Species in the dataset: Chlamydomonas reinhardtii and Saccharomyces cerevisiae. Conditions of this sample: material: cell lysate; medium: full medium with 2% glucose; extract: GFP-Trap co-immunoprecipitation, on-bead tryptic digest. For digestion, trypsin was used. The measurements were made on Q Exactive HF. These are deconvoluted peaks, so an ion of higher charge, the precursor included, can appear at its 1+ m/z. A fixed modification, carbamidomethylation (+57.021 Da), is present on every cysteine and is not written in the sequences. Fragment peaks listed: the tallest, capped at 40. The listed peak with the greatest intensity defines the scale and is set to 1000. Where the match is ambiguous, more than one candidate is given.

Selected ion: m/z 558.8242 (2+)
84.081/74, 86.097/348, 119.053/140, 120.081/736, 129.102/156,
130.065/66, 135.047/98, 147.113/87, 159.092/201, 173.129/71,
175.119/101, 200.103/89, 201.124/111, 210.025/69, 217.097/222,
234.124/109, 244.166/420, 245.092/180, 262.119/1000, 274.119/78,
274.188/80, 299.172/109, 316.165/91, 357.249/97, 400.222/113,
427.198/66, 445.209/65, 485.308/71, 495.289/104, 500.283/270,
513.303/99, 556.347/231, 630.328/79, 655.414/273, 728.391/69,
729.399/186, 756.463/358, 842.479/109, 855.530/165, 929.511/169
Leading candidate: FNVTVAQLPK, almost certain, 99%
Formula: C52H85N13O14; Bond coverage: 8 of 9; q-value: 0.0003; Source protein: CDP-diacylglycerol--serine O-phosphatidyltransferase (CHO1, P08456); Residues: 192-201; Neutral mass: 1115.634 Da; Residues whose order the peaks leave open: F1-N2
Ions assigned: 147.113: y1 +K, 244.166: y2 +P, 357.249: y3 +L, 485.308: y4 +Q, 556.347: y5 +A, 655.414: y6 +V, 756.463: y7 +T, 855.530: y8 +V, 262.119: b2 +FN, 129.102: y1-18, 245.092: b2-17, 445.209: b4-17, 234.124: a2, 173.129: int. VT-28, 200.103: int. AQ, 201.124: int. VT, 299.172: int. VAQ, 400.222: int. TVAQ, 84.081: K-17 immonium, 86.097: L/I immonium, 120.081: F immonium